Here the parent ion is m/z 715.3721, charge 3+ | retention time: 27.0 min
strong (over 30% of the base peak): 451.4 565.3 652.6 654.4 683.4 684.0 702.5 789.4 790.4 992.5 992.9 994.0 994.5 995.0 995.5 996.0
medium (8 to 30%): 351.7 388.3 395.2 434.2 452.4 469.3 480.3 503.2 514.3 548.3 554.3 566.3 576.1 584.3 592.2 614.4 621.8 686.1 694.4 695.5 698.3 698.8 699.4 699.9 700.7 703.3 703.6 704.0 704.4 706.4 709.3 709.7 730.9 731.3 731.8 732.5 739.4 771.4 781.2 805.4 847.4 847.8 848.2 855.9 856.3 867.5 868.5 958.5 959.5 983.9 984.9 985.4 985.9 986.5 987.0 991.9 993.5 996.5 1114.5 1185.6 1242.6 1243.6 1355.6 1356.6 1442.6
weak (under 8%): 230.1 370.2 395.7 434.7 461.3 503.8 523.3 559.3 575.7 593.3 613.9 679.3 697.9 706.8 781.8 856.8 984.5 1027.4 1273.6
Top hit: [TMTpro]-ETGFQC[Carbamidomethyl]SAGISHNK[TMTpro]
Probability correct: 0.99
Other possibilities: n/a
Mods: a TMTpro tag on the N-terminus, carbamidomethylation on C6 and a TMTpro tag on K14
Formula: C79[13C]14H148N22[15N]4O29S
Calculated monoisotopic mass: 2143.0977 Da
Error: -1.5 ppm
Matched intensity: 34%
Bond coverage: 13 of 13
Protein match: DNA polymerase eta (POLH, Q9Y253)
Residues: 207-220
Protein's organism: Homo sapiens
Order taken from the database: none
What each peak is:
351.7,y3++
370.2,b4++
395.2,y4++
434.2,b1
451.4,y1
452.4,y1 isotope
480.3,y6++
548.3,y2-NH3
559.3,y8++
565.3,y2
566.3,y2 isotope
584.3,b8-H2O++
592.2,b3
621.8,b9++
702.5,y3
709.7,prec-H2O+++
739.4,b4
771.4,y4-H2O
789.4,y4
805.4,y12++
847.4,b13++
855.9,y13++
867.5,b5
868.5,b5 isotope
959.5,y6
1027.4,b6
1114.5,b7
1185.6,b8
1242.6,b9
1243.6,b9 isotope
1355.6,b10
1356.6,b10 isotope
1442.6,b11

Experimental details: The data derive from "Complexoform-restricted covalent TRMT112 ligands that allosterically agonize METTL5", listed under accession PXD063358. In terms of species, the sample is from Homo sapiens. Sample details: strain: Ramos; material: cells; extract: streptavidin enrichment of probe-labelled proteins (protein-directed ABPP); method: TMT multiplex, MS3, Orbitrap; multiplexed conditions: DMSO or competitors FWG-1A, FWG-1B, FWG-2A, FWG-2B (50 µM, 3 h) followed by alkyne probes FWG-3A, FWG-3B, FWG-4A, FWG-4B (10 µM, 1 h); fraction: 07. Protease for the digest: trypsin. The fragmentation method was CID. MS2 resolution: low (0.5 m/z tolerance).